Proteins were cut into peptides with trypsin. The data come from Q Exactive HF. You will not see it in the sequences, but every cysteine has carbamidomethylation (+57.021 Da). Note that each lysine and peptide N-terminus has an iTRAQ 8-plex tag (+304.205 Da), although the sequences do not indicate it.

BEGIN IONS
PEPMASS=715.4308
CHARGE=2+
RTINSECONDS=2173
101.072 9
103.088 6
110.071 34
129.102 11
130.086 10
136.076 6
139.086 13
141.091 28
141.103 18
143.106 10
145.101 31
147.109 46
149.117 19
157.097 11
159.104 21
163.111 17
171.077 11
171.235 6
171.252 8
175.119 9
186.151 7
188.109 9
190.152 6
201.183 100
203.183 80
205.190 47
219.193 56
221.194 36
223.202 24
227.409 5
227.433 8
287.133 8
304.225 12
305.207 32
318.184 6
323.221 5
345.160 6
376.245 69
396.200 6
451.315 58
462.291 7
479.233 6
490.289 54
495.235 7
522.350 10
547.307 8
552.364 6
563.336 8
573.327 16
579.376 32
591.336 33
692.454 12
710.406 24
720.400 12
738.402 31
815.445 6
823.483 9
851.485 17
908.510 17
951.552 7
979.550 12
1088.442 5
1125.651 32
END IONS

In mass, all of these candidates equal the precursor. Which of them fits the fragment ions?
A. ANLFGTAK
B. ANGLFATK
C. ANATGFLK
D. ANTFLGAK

Selected: D, ANTFLGAK. b and y ion matches: 6 for A, 6 for B, 4 for C and 11 for D.

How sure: 0.99
Assigned peaks:
376.245 b1
451.315 y1
462.291 a2
490.289 b2
522.350 y2
563.336 a3
573.327 b3-H2O
579.376 y3
591.336 b3
692.454 y4
710.406 a4
720.400 b4-H2O
738.402 b4
851.485 b5
908.510 b6
951.552 a7
979.550 b7